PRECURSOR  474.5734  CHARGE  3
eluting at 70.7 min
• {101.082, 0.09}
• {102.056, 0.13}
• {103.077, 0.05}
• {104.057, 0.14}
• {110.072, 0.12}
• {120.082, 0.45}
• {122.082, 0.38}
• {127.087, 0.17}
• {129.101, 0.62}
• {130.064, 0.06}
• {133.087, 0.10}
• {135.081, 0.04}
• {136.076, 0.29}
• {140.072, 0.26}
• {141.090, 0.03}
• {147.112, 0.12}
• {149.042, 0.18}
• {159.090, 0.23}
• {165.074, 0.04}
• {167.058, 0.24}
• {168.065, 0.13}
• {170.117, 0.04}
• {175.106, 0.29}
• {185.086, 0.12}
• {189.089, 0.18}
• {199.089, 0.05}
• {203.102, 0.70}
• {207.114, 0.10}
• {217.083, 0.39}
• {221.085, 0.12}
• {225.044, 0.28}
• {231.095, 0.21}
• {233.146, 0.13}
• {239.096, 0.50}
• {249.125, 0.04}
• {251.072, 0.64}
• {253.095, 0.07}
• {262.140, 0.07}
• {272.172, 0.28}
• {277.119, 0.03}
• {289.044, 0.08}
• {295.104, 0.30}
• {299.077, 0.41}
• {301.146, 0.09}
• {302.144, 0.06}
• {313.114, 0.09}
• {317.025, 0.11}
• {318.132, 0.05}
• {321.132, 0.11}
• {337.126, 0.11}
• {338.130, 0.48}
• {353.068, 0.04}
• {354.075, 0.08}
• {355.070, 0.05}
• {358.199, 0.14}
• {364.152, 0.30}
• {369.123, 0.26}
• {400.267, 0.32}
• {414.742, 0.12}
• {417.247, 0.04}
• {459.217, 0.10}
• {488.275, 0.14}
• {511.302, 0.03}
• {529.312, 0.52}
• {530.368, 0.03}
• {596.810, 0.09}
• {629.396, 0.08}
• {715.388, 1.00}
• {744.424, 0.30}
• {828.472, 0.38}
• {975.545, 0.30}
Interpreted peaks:
m/z 272.17: y2
m/z 400.27: y3
m/z 529.31: y4
m/z 715.39: y5
m/z 358.20: y5²⁺
m/z 828.47: y6
m/z 414.74: y6²⁺
m/z 975.55: y7
m/z 488.28: y7²⁺
m/z 231.10: b2
m/z 318.13: b3
m/z 511.30: y4-H2O
m/z 203.10: a2
m/z 364.15: internal-SEF
m/z 102.06: immonium E
m/z 120.08: immonium F
m/z 159.09: immonium W
Peptide: TESEFLWEKPR (very strong, 99%)
PTMs: none | Theoretical neutral mass: 1420.6987 Da | Explained intensity: 37% | Backbone bonds with an ion: 8 of 10 | Protein: S-adenosylmethionine synthase (GSPATT00004929001, A0BJ39) | Position in protein: 395-405 | Taxon: Paramecium tetraurelia | Neutral mass: 1420.698 Da

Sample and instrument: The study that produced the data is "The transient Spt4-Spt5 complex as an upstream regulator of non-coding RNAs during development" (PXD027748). The specimen is from Paramecium tetraurelia. The study examines the role of the Spt4-Spt5 elongation complex in germline non-coding transcription during meiosis in Paramecium tetraurelia. Cells expressing 3xFLAG-tagged Spt4mB or Spt5m, and control cells, were harvested at the start of the sexual cycle, and anti-FLAG pull-downs were analysed by mass spectrometry to identify interacting proteins. Anti-FLAG M2 agarose immunoprecipitation from whole-cell lysates, glycine or 3xFLAG peptide elution; TCEP reduction, MMTS blocking, trypsin digestion; nanoACQUITY RP-18 nano-LC, 160 min ACN gradient, Q Exactive data-dependent MS/MS. Sample conditions: material: whole-cell extract; time: beginning of sexual cycle (meiosis); medium: WGP medium, then starved; extract: anti-FLAG immunoprecipitate. Proteins were digested with trypsin. The instrument was Q Exactive.